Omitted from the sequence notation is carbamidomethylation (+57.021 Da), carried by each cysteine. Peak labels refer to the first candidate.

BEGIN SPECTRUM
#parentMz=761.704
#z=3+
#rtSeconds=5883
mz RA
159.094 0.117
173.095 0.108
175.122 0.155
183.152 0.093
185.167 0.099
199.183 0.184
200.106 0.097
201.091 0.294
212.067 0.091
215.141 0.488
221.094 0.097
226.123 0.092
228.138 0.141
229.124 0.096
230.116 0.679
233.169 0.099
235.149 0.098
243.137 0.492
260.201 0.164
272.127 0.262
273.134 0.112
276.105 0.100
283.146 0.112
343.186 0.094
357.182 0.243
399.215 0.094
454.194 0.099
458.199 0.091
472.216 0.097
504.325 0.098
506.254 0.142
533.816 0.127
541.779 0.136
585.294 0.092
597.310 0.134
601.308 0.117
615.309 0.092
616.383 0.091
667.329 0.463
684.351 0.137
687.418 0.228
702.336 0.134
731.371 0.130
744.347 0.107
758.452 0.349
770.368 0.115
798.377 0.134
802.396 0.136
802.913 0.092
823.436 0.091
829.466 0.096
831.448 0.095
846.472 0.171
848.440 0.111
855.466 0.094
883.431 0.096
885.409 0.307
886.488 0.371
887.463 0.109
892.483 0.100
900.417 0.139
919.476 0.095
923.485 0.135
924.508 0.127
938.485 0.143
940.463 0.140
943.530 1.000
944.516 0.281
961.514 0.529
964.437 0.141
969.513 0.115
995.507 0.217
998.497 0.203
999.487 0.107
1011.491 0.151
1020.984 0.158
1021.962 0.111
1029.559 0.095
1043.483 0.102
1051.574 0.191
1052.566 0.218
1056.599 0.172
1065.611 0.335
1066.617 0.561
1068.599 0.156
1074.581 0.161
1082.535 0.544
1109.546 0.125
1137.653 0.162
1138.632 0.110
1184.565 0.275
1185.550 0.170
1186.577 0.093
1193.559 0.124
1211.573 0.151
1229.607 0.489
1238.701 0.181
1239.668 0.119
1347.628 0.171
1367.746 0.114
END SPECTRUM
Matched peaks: {"y1 +R": 175.122, "y5": 667.329, "y6 +M": 798.377, "y7 +S": 885.409, "y8 +L": 998.497, "y9 +W": 1184.565, "y10 +Y": 1347.628, "y15 2+": 964.437, "y16 2+ +I": 1020.984, "b2 +LE": 243.137, "a2": 215.141, "imm W": 159.094}
Sequences that fit:
- LEIEAENHYWLSMPYMTR [99%]
From protein: Large ribosomal subunit protein mL63 (MRPL57, Q9BQC6); Residues: 39-56; Taxon: Homo sapiens; Observed mass: 2282.090 Da; Residues the ladder does not order: L1-E2, E4-H8, P14-T17

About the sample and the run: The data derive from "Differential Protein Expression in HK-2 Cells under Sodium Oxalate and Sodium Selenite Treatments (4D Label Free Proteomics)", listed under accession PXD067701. In terms of species, the sample is from Homo sapiens. Sample conditions: strain: HK-2; material: cells. Proteolysis: trypsin. The fragmentation method was HCD, and the measurements were made on Q Exactive.